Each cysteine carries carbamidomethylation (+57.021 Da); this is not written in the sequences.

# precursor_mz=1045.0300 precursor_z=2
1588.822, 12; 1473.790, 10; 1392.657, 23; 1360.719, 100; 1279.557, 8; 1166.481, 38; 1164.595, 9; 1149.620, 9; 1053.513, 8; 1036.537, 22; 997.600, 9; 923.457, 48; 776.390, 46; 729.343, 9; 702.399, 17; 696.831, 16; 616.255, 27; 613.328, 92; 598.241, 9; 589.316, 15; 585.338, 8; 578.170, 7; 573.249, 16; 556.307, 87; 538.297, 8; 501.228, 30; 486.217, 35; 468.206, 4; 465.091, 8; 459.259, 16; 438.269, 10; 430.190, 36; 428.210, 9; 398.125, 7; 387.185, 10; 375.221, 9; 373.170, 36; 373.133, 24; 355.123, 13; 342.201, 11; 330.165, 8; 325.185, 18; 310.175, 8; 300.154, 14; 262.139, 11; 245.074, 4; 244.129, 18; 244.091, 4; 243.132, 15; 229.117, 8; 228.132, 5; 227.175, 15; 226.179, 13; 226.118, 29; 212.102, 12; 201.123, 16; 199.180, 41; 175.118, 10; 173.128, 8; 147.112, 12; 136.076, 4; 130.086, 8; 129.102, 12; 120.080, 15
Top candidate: [+43.0058]-SLEGADLPNLLFYGPPGTGK
Match confidence: high
Modifications: carbamylation on the N-terminus | Molecular formula: C95H145N23O30 | Theoretical neutral mass: 2088.0528 Da | Precursor mass error: -3.5 ppm | Explained intensity: 73% | Bond coverage: 14 of 19 | Measured neutral mass: 2088.045 Da
Labelled peaks:
147.112 y1 +K
459.259 y5
556.307 y6 +P
613.328 y7 +G
776.390 y8 +Y
923.457 y9 +F
1036.537 y10 +L
1149.620 y11 +L
1360.719 y13 +PN
1473.790 y14 +L
1588.822 y15 +D
244.129 b2 +[+43.0058]-SL
373.170 b3 +E
430.190 b4 +G
501.228 b5 +A
616.255 b6 +D
729.343 b7 +L
1053.513 b10 +PNL
129.102 y1-H2O
130.086 y1-NH3
538.297 y6-H2O
226.118 b2-H2O
598.241 b6-H2O
199.180 int LL-CO
201.123 int DL-CO
212.102 int PN
227.175 int LL
228.132 int NL
229.117 int DL
243.132 int LE
244.091 int GAD
300.154 int LEG
325.185 int LPN
373.133 int EGAD
438.269 int LPNL
585.338 int PNLLF
120.080 immonium F
136.076 immonium Y

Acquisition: The sample comes from Homo sapiens. Sample conditions: run type: fraction series; strain: HEK293; material: cells; dose: 1 mg peptide; fraction: 01. Cleavage enzyme: trypsin. Dissociation method: HCD.